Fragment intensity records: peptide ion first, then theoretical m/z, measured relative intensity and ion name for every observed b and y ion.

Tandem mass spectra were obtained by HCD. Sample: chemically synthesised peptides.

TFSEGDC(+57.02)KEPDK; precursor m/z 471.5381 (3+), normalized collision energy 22
147.113[18] "y1"
249.123[144] "b2"
359.193[25] "y3"
388.684[70] "y6^2"
474.708[51] "y8^2"
488.235[15] "y4"
539.229[40] "y9^2"
582.745[1000] "y10^2"
656.280[128] "y11^2"

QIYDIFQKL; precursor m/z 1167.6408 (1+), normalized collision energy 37
242.150[1000] "b2"
260.197[902] "y2"
520.240[967] "b4"
535.324[330] "y4"

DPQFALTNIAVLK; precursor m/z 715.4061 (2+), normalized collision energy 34
147.113[319] "y1"
213.087[390] "b2"
260.197[486] "y2"
341.146[1000] "b3"
359.265[310] "y3"
430.302[453] "y4"
436.284[11] "y8^2"
488.214[439] "b4"
543.386[130] "y5"
559.251[409] "b5"
609.366[11] "y11^2"
657.429[228] "y6"
657.893[105] "y12^2"
672.335[122] "b6"
758.477[608] "y7"
773.383[37] "b7"
871.561[526] "y8"
887.426[44] "b8"
942.598[901] "y9"
1000.510[31] "b9"
1071.547[28] "b10"
1089.667[658] "y10"
1170.615[11] "b11"
1217.725[121] "y11"

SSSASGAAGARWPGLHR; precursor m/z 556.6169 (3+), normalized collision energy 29
175.071[158] "b2"
175.119[149] "y1"
262.103[30] "b3"
312.178[16] "y2"
461.262[24] "y7^2"
482.283[23] "y4"
525.291[166] "y9^2"
545.257[53] "b12^2"
560.810[199] "y10^2"
579.336[41] "y5"
596.328[104] "y11^2"
624.839[458] "y12^2"
668.355[1000] "y13^2"
703.874[519] "y14^2"
747.390[935] "y15^2"
765.415[21] "y6"
790.906[65] "y16^2"

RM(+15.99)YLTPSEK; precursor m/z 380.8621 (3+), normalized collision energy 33
147.113[712] "y1"
152.576[21] "b2^2"
230.624[238] "y4^2"
234.107[36] "b3^2"
276.155[238] "y2"
304.144[576] "b2"
341.173[89] "b5^2"
363.187[521] "y3"
460.240[815] "y4"
467.207[1000] "b3"
561.288[187] "y5"
580.291[286] "b4"
681.339[39] "b5"

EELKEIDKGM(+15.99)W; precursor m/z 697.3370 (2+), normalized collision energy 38
205.097[254] "y1"
259.092[1000] "b2"
352.133[108] "y2"
372.177[68] "b3"
409.154[44] "y3"
500.271[52] "b4"
511.752[66] "y8^2"
521.774[22] "b9^2"
537.249[192] "y4"
629.314[196] "b5"
652.276[234] "y5"
742.398[47] "b6"
765.360[183] "y6"
857.425[54] "b7"
894.403[231] "y7"
1022.498[106] "y8"
1042.542[37] "b9"

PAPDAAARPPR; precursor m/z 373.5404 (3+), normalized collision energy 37
169.097[199] "b2"
175.119[225] "y1"
185.116[6] "y3^2"
263.166[16] "y4^2"
272.172[40] "y2"
298.685[30] "y5^2"
334.204[63] "y6^2"
369.224[415] "y3"
369.722[1000] "y7^2"
381.177[7] "b4"
424.225[6] "b9^2"
427.236[286] "y8^2"
452.214[8] "b5"
475.762[453] "y9^2"
511.281[140] "y10^2"
525.326[12] "y4"
596.363[28] "y5"
667.400[31] "y6"
738.437[47] "y7"
847.442[6] "b9"
853.464[43] "y8"
950.517[3] "y9"

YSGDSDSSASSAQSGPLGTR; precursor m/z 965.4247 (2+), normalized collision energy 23
175.119[180] "y1"
251.103[34] "b2"
276.167[118] "y2"
333.188[532] "y3"
423.151[219] "b4"
510.183[92] "b5"
543.325[321] "y5"
600.346[602] "y6"
625.210[362] "b6"
687.378[797] "y7"
712.242[194] "b7"
754.353[76] "y16^2"
799.274[162] "b8"
811.866[24] "y17^2"
815.437[614] "y8"
840.377[594] "y18^2"
870.311[440] "b9"
883.893[149] "y19^2"
886.474[516] "y9"
957.343[267] "b10"
973.506[691] "y10"
1044.375[156] "b11"
1060.538[1000] "y11"
1115.412[188] "b12"
1131.575[436] "y12"
1218.607[363] "y13"
1243.471[323] "b13"
1305.639[309] "y14"
1330.503[194] "b14"
1387.524[63] "b15"
1420.666[144] "y15"
1507.698[94] "y16"
1597.661[114] "b17"